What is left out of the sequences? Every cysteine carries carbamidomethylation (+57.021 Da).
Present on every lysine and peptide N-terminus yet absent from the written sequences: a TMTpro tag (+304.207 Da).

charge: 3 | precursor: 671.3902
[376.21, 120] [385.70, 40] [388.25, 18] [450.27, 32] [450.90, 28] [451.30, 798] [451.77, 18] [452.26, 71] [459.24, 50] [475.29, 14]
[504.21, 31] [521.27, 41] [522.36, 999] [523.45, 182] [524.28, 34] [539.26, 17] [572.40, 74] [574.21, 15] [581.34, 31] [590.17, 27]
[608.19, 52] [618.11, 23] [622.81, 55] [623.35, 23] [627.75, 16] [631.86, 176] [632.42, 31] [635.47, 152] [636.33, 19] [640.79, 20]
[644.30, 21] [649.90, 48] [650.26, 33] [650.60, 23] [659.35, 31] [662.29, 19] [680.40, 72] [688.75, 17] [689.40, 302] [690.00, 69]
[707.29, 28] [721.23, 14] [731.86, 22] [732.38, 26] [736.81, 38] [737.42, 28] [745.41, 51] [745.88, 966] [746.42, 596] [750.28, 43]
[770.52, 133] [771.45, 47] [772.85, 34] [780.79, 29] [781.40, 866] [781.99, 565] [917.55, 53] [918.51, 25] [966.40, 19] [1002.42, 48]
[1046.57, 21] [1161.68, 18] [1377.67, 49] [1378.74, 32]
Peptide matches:
- APVVVFEDTDIAK | high, 99%
Modified residues: only the fixed ones
Molecular formula: C80[13C]14H152N16[15N]4O27
Intensity explained: 70%
Bond coverage: 10 of 12
Neutral mass: 2011.149 Da
Fragment annotation: b1 at 376.21, b6-18^2 at 450.27, y1 at 451.30, b6^2 at 459.24, y2 at 522.36, y2+i at 523.45, b3 at 572.40, b8^2 at 581.34, b9-18^2 at 622.81, b9^2 at 631.86, y3 at 635.47, y3+i at 636.33, b10-18^2 at 680.40, b10^2 at 689.40, y4-18 at 732.38, b11^2 at 745.88, b5 at 770.52, b5+i at 771.45, b12^2 at 781.40, b6 at 917.55, b6+i at 918.51, b7 at 1046.57, b8 at 1161.68, b10 at 1377.67, b10+i at 1378.74

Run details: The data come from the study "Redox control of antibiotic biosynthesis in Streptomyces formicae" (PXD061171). Sample from Streptomyces formicae. Experimental condition: material: whole-cell biomass; medium: SFM agar; time: 5 days growth. Peptides were generated by digestion with trypsin. Peptides were fragmented with CID and the spectra were recorded on Orbitrap Eclipse. Expect fragment mass errors of up to 0.5 m/z.